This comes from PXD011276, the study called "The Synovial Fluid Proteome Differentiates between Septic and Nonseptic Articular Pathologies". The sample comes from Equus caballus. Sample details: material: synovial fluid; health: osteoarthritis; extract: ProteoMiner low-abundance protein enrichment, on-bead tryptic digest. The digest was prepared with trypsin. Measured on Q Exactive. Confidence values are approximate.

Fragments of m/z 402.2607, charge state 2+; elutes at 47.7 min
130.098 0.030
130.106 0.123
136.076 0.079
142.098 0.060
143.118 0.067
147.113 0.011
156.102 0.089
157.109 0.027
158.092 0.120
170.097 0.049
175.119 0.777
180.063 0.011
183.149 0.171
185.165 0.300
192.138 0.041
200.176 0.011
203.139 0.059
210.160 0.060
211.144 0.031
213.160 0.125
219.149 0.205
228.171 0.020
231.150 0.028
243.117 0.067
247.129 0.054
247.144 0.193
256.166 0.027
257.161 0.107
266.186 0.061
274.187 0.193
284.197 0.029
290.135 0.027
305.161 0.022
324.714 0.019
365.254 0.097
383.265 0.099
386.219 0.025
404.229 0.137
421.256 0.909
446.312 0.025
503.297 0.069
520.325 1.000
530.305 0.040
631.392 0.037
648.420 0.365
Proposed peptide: GLLVFVR [98%]
Elemental formula: C39H66N10O8
Theoretical neutral mass: 802.5065 Da
Cleavages seen: 4 of 6
Residues the ladder does not order: G1-L3
Assignments: 143.118 [a2], 157.109 [y1-H2O], 158.092 [y1-NH3], 175.119 [y1], 185.165 [internal-LV-CO], 213.160 [internal-LV], 219.149 [internal-VF-CO], 247.144 [internal-VF], 257.161 [y2-NH3], 266.186 [b3-H2O], 274.187 [y2], 284.197 [b3], 365.254 [b4-H2O], 383.265 [b4], 404.229 [y3-NH3], 421.256 [y3], 503.297 [y4-NH3], 520.325 [y4]